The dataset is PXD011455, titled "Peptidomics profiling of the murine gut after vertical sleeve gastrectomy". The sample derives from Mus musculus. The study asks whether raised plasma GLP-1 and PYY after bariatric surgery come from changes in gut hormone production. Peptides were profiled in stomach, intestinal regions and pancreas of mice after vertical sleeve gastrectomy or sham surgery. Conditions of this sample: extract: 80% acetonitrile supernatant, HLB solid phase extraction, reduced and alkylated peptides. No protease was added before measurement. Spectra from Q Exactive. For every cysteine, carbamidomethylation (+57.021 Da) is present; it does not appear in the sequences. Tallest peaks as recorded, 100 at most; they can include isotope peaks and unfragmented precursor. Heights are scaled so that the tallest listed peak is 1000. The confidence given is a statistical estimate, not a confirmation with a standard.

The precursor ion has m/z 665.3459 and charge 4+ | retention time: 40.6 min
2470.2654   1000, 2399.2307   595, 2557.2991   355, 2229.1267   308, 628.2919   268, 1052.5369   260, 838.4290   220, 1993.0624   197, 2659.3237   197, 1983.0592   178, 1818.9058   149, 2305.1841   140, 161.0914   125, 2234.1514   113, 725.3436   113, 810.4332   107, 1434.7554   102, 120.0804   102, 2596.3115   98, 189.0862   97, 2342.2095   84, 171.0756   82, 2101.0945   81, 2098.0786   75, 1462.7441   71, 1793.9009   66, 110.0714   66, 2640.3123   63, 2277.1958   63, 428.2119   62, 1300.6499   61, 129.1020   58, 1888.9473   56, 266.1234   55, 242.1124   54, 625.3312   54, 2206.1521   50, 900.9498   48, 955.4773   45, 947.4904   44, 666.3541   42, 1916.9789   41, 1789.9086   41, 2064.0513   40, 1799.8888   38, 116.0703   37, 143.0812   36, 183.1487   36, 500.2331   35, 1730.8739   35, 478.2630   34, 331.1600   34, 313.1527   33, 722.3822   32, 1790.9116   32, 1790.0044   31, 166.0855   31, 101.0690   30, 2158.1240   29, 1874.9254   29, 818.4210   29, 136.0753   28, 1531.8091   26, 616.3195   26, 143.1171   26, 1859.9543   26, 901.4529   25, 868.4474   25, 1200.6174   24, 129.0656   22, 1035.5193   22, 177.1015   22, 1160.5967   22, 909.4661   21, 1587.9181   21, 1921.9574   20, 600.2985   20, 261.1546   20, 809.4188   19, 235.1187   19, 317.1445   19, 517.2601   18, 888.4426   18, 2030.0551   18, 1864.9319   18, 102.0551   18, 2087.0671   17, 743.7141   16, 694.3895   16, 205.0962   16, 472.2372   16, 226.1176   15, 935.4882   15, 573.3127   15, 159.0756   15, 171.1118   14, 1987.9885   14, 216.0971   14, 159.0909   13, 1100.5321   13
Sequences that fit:
* TSAGIMDHEEARRKHTGGKILGFF | 90%
Modified residues: none
Elemental formula: C116H184N36O34S
Monoisotopic mass: 2657.3496 Da
Intensity explained: 46%
Cleavages seen: 10 of 23
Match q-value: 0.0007
Source protein: Small ribosomal subunit protein uS8 (Rps15a, P62245)
Protein positions: 106-129
Taxon: Mus musculus
Interpreted peaks: 101.0690 int AG-CO, 102.0551 immonium E, 110.0714 immonium H, 120.0804 immonium F, 129.0656 int AG, 143.1171 int GI-CO, 159.0756 int SA, 161.0914 a2, 166.0855 y1, 171.0756 b2-H2O, 171.1118 int GI, 177.1015 int GF-CO, 189.0862 b2, 205.0962 int GF, 216.0971 int SAG, 242.1124 b3-H2O, 313.1527 y2, 317.1445 b4, 743.7141 y19(3+), 1587.9181 y14, 1983.0592 y17, 2098.0786 y18, 2229.1267 y19, 2342.2095 y20, 2399.2307 y21, 2470.2654 y22, 2557.2991 y23